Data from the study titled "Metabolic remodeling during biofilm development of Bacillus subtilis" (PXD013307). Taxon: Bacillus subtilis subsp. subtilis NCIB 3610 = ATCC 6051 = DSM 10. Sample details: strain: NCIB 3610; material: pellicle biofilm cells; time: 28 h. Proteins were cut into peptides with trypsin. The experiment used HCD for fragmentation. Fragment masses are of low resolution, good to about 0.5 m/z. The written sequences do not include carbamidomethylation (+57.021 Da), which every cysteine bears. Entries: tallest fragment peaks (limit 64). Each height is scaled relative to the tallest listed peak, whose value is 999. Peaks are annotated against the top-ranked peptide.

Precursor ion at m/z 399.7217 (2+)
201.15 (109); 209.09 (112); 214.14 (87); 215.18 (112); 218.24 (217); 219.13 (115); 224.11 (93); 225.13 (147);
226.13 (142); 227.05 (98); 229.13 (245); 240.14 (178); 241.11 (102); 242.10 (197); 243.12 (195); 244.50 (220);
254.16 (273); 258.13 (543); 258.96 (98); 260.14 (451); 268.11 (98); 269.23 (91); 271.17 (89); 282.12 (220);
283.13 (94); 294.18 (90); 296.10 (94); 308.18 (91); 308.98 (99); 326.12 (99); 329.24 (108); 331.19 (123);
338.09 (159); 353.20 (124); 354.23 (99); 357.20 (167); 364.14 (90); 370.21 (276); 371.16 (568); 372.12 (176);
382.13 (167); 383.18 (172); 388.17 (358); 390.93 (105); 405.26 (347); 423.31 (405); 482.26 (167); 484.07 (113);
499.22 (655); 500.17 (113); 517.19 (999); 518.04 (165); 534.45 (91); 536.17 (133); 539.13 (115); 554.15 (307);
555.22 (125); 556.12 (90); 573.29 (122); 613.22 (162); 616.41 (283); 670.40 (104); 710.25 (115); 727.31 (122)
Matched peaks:
242.10 y2-H2O
254.16 a3
260.14 y2
282.12 b3
370.21 y3-H2O
371.16 y3-NH3
372.12 y3-NH3 isotope
388.17 y3
390.93 prec-H2O^2+
517.19 y4
518.04 y4 isotope
539.13 b5
616.41 y5
Peptide matches: {"(-17.03)-QAVEQLK": 0.95}
Modifications: cyclisation to pyroglutamate on the N-terminus
Mass error: +0.7 ppm
Organism: Bacillus subtilis
Measured neutral mass: 797.429 Da